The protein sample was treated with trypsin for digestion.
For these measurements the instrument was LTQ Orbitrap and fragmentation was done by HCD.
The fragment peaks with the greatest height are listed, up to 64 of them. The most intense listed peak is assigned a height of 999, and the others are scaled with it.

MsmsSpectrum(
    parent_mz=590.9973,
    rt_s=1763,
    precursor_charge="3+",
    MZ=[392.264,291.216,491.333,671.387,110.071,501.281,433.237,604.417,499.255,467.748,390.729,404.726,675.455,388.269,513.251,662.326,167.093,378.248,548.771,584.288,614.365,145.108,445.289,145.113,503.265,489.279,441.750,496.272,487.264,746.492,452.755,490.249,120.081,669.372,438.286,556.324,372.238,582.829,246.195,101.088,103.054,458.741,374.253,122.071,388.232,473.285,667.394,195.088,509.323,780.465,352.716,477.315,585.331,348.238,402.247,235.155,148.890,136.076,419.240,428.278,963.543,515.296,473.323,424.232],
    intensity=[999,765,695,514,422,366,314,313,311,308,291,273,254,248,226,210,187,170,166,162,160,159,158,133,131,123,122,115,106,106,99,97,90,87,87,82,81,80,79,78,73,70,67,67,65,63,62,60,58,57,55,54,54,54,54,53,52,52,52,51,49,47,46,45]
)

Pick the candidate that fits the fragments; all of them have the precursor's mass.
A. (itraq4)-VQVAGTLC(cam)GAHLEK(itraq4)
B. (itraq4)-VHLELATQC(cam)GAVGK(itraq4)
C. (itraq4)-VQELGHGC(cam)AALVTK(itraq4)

Answer C: (itraq4)-VQELGHGC(cam)AALVTK(itraq4). Matches (b and y ions) = 2 for A, 2 for B and 16 for C.

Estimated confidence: 0.99
Peak labels: imm. H at 110.071; internal-GH-CO at 167.093; internal-GH at 195.088; y1 at 291.216; b2 at 372.238; y2-H2O at 374.253; y2 at 392.264; b6^2 at 404.726; b7-H2O^2 at 424.232; b7^2 at 433.237; a3 at 473.285; y3-H2O at 473.323; y3 at 491.333; b3 at 501.281; b8^2 at 513.251; b9^2 at 548.771; b10^2 at 584.288; y4 at 604.417; b4 at 614.365; b5 at 671.387; y5 at 675.455; y6 at 746.492; y8 at 963.543